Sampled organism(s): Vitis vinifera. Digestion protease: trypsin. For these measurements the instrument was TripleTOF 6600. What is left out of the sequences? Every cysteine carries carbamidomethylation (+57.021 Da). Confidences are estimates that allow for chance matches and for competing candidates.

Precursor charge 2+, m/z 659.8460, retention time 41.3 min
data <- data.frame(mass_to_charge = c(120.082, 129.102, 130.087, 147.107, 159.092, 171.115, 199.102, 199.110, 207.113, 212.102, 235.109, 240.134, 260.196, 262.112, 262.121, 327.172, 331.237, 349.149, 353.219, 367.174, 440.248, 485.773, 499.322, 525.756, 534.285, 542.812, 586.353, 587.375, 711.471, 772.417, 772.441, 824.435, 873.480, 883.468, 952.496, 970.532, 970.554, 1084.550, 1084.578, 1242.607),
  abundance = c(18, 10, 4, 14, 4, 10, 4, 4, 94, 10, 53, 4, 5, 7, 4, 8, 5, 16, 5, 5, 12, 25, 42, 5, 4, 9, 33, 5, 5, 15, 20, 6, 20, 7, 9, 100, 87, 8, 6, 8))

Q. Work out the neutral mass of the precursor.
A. Computed: 1317.677 Da. Method: (m/z − 1.00728) × 2.

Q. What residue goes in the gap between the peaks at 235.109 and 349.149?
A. The interval measures 114.040 and matches asparagine (N), residue mass 114.043.

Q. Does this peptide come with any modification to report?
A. No, nothing to report.

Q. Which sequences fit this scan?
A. SFNPTWSPAAIK (confidence 99%)

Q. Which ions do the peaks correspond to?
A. 260.196 y2, 331.237 y3, 499.322 y5, 586.353 y6, 772.441 y7, 873.480 y8, 970.532 y9, 485.773 y9^2, 1084.578 y10, 235.109 b2, 349.149 b3, 129.102 y1-H2O, 130.087 y1-NH3, 534.285 y10-NH3^2, 207.113 a2, 171.115 PT-CO internal, 199.110 PT internal, 212.102 NP internal, 240.134 PAA internal, 262.121 FN internal, 353.219 PAAI internal, 120.082 F immonium, 159.092 W immonium

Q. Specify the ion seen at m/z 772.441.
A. The annotation at m/z 772.441 is y7, which stands for the last 7 residues (WSPAAIK), charge 1+.

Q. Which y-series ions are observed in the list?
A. y2, y3, y5, y6, y7, y8, y9 and y10.

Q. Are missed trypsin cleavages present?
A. No missed sites.

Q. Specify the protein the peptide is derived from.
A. Cucumisin (VitviT2T_019321, A0ABY9D0H4), residues 2634 to 2645 (other genes whose proteins hold it: 3).